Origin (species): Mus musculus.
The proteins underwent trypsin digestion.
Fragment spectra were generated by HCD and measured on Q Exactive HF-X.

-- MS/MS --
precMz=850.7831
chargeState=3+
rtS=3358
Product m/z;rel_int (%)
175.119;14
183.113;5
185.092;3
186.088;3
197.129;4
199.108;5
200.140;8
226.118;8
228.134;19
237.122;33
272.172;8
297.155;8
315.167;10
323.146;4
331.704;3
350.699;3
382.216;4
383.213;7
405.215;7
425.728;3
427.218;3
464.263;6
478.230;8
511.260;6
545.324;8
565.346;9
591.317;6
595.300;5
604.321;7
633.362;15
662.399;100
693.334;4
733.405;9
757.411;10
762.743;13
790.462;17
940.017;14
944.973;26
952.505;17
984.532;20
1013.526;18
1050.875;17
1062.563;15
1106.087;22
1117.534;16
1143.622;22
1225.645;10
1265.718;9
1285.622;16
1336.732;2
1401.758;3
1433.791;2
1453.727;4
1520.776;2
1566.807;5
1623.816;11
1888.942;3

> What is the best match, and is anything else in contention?
TYPEERMPLPAPALGHQPPPVPR, firm

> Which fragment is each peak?
175.119 y1 | 197.129 internal-PV | 226.118 internal-QP | 237.122 a2 | 272.172 y2 | 323.146 internal-GHQ | 331.704 y6++ | 464.263 y8++ | 565.346 y5 | 604.321 internal-PALGHQ | 633.362 y12++ | 662.399 y6 | 762.743 y21+++ | 790.462 y7 | 944.973 b17++ | 984.532 y9 | 1117.534 b9 | 1143.622 y21++ | 1265.718 y12 | 1285.622 b11 | 1336.732 y13 | 1433.791 y14 | 1453.727 b13 | 1566.807 b14 | 1623.816 b15 | 1888.942 b17